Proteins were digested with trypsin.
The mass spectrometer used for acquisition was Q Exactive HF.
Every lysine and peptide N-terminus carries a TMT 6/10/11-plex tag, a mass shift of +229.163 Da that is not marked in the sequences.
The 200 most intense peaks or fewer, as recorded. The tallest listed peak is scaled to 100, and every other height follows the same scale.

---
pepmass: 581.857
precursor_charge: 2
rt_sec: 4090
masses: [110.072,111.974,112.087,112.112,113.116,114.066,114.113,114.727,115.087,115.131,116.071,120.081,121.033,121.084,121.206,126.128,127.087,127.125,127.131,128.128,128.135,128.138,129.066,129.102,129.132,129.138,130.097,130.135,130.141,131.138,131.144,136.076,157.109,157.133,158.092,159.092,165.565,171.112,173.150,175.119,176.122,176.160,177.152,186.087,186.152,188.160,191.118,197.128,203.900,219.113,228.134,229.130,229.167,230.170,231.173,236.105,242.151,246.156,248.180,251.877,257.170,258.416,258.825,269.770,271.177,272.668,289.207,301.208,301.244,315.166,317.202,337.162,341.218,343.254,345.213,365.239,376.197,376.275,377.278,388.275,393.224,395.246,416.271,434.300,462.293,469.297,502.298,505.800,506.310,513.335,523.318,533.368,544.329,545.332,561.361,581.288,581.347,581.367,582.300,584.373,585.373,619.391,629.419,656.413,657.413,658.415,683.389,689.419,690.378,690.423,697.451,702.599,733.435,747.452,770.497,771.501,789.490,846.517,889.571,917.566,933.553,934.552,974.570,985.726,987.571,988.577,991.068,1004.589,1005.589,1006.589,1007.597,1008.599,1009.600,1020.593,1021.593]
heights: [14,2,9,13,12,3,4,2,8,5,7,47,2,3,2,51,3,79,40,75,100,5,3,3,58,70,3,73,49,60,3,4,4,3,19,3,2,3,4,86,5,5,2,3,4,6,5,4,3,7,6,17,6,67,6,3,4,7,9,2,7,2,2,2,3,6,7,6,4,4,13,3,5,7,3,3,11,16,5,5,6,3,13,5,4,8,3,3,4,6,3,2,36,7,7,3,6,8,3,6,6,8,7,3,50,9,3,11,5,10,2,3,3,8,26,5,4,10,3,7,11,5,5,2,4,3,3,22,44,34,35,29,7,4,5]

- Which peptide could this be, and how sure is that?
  {"SVQLLFAR": "99%"}

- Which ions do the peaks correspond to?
  112.087	immonium R-NH3
120.081	immonium F
121.084	immonium F M+1
126.128	reporter
127.125	reporter
127.131	reporter
128.128	reporter
128.135	reporter
128.138	reporter
129.132	reporter
129.138	reporter
130.135	reporter
130.141	reporter
131.138	reporter
131.144	reporter
157.109	y_1-H2O
158.092	y_1-NH3
175.119	y_1
176.122	y_1 M+1
191.118	int. FA-CO
219.113	int. FA
228.134	int. VQ
229.130	y_2-NH3
230.170	tag ion
231.173	tag ion M+1
242.151	int. QL
246.156	y_2
289.207	a_1
317.202	b_1
341.218	int. VQL
376.197	y_3-NH3
388.275	a_2
393.224	y_3
416.271	b_2
502.298	int. QLLF
506.310	y_4
544.329	b_3
545.332	b_3 M+1
619.391	y_5
629.419	a_4
657.413	b_4
658.415	b_4 M+1
747.452	y_6
770.497	b_5
771.501	b_5 M+1
846.517	y_7
889.571	a_6
917.566	b_6

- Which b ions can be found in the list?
  b1, b2, b3, b4, b5 and b6.

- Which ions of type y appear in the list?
  y1, y2, y3, y4, y5, y6 and y7.

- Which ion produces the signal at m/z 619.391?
  The ion y_5 gives the peak at m/z 619.391; it corresponds to the last 5 residues (LLFAR), charge 1+.

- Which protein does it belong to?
  Vacuolar protein sorting 13 homolog C (VPS13C, A0A3Q2H6G4), residues 675 to 682.